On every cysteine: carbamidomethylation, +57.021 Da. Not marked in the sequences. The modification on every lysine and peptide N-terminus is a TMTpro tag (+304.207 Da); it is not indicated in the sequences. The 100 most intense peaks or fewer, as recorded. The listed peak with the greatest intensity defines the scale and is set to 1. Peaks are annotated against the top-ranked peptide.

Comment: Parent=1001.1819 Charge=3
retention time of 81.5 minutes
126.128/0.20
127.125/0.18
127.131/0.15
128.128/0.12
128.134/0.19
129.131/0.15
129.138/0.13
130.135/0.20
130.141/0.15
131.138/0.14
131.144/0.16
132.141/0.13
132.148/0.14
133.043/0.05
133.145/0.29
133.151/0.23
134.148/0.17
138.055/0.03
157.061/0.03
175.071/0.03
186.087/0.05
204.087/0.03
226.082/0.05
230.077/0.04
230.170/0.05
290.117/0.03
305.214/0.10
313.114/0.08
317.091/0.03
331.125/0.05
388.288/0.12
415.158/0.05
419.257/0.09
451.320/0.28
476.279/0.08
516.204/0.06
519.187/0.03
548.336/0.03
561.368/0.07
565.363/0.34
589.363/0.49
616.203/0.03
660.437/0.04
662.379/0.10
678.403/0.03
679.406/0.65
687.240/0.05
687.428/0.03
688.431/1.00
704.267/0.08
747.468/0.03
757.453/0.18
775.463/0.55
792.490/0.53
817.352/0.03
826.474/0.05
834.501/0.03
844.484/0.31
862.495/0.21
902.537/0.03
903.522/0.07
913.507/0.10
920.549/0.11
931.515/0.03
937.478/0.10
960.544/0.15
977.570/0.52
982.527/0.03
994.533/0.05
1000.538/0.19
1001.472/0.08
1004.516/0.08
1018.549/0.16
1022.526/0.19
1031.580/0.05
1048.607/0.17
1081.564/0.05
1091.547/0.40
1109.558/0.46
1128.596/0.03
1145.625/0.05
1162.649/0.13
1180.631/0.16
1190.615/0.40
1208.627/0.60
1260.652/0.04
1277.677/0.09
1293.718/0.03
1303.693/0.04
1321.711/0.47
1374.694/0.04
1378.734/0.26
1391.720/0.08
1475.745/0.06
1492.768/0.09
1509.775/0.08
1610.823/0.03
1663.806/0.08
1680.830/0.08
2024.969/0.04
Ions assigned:
126.13: reporter
127.13: reporter
127.13: reporter
128.13: reporter
128.13: reporter
129.13: reporter
129.14: reporter
130.14: reporter
130.14: reporter
131.14: reporter
131.14: reporter
132.14: reporter
132.15: reporter
133.04: imm. C(cam)
133.15: reporter
133.15: reporter
134.15: reporter
157.06: int(SS-H2O)
175.07: int(SS)
186.09: int(NA)
230.08: int(ND)
290.12: int(GMT)
305.21: tag ion
313.11: int(TND-H2O)
331.13: int(TND)
415.16: int(NDNA)
419.26: b1
451.32: y1
476.28: b2
548.34: y2-NH3
561.37: a3
565.36: y2
589.36: b3
660.44: a4
662.38: y3-NH3
679.41: y3
688.43: b4
747.47: a5
757.45: b5-H2O
775.46: b5
792.49: y4
834.50: a6
844.48: b6-H2O
862.50: b6
903.52: y5-NH3
920.55: y5
960.54: y6-NH3
977.57: y6
994.53: a7
1004.52: b7-H2O
1022.53: b7
1031.58: y7-NH3
1048.61: y7
1081.56: a8
1091.55: b8-H2O
1109.56: b8
1145.63: y8-NH3
1162.65: y8
1180.63: a9
1190.62: b9-H2O
1208.63: b9
1260.65: y9-NH3
1277.68: y9
1293.72: a10
1303.69: b10-H2O
1321.71: b10
1374.69: y10-NH3
1378.73: b11
1391.72: y10
1475.75: y11-NH3
1492.77: y11
1509.78: b12
1610.82: b13
1663.81: y13-NH3
1680.83: y13
2024.97: b17
Top hit: NGLVSSCSVIGMTNDNAGQLNNK
Confidence: 99%
Modifications: only the fixed ones; Chemical formula: C111[13C]14H211N33[15N]4O43S2; Precursor error: -0.5 ppm; Share of listed intensity explained: 90%; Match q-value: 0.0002; Taxon: Rattus norvegicus; Stretches of unproven order: none

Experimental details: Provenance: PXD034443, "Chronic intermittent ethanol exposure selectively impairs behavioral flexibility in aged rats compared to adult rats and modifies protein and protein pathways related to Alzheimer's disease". Species of origin: Rattus norvegicus. Sample conditions: material: hippocampus; time: young adult (8 weeks old at start); tmt mix: ethanol gavage and water gavage rats; fraction: 6. Digest: trypsin. MS instrument: Q Exactive HF.